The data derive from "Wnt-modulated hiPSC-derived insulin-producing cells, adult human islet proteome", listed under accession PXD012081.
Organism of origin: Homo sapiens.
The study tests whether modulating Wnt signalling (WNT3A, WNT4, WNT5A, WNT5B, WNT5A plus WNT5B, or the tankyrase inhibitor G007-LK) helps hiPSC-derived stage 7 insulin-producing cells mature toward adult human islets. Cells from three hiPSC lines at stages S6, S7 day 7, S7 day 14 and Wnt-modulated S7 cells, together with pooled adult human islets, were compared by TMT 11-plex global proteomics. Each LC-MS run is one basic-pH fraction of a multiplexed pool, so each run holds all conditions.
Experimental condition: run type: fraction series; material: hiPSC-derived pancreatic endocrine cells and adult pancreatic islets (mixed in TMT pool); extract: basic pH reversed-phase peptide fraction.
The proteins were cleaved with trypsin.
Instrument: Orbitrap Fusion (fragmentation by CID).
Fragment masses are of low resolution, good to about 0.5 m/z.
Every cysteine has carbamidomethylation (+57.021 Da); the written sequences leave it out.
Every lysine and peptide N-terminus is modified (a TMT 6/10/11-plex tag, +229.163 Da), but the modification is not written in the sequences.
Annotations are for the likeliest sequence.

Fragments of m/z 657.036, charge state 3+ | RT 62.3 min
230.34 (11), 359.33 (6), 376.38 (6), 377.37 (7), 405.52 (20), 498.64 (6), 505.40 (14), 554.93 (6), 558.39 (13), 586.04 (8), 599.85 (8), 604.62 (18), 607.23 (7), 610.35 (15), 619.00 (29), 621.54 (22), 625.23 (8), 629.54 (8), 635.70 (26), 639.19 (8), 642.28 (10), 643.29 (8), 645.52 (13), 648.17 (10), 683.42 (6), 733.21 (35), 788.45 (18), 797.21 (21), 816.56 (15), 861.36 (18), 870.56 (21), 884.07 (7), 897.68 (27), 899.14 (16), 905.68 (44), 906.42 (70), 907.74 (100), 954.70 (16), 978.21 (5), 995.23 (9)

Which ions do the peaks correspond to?
995.23 = y6, 498.64 = y6²⁺, 554.93 = y7²⁺ +I, 619.00 = y8²⁺ +Q, 683.42 = y9²⁺ +E, 797.21 = y11²⁺ +QV, 377.37 = b1 +F, 505.40 = b2 +Q, 861.36 = b5 +VEQ, 816.56 = b10²⁺, 733.21 = b4 or y10²⁺

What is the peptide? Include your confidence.
* FQVEQIGENKYR	firm

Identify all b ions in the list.
b1, b2, b5 and b10.

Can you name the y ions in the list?
y6, y7, y8, y9 and y11.